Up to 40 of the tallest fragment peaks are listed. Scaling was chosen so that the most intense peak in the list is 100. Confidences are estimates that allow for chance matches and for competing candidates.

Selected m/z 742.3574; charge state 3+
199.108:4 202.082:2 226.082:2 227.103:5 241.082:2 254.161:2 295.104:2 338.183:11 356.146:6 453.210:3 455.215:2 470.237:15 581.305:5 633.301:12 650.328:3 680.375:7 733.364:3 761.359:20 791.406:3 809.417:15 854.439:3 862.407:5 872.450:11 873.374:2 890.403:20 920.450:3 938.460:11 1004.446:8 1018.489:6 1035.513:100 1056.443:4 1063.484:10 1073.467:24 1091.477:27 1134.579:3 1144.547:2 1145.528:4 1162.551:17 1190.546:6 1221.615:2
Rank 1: RPTDYQENSVPEEVKDRY, probability 90%
Intensity explained: 92% | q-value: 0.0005 | Species: Caenorhabditis elegans | Precursor neutral mass: 2224.050 Da
Marked peaks:
mz,ion
338.183,y2+ +RY
453.210,y3+ +D
581.305,y4+ +K
680.375,y5+ +V
809.417,y6+ +E
938.460,y7+ +E
1035.513,y8+ +P
1134.579,y9+ +V
1221.615,y10+ +S
254.161,b2+ +RP
470.237,b4+ +TD
633.301,b5+ +Y
761.359,b6+ +Q
890.403,b7+ +E
1004.446,b8+ +N
1091.477,b9+ +S
1190.546,b10+ +V
791.406,y6-H2O+
920.450,y7-H2O+
1018.489,y8-NH3+
873.374,b7-NH3+
1073.467,b9-H2O+
733.364,a6+
862.407,a7+
1063.484,a9+
1162.551,a10+
199.108,internal PT
202.082,internal NS
227.103,internal PE
356.146,internal PEE
455.215,internal VPEE

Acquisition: Sample organism: Caenorhabditis elegans. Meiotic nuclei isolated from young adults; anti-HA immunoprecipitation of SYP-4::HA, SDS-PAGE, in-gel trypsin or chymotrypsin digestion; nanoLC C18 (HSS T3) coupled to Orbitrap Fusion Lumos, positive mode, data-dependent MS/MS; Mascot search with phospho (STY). Conditions of this sample: strain: syp-4::ha(ie29); gfp::cosa-1(meIs8); genotype: HA-tagged SYP-4, GFP-tagged COSA-1; material: meiotic nuclei from germline; time: young adult (48 hours after L1); medium: peptone-enriched nematode growth medium with E. coli OP50; treatment: bait: anti-HA antibody (SYP-4::HA); extract: anti-HA immunoprecipitation, in-gel digestion. Proteolytic enzyme: chymotrypsin.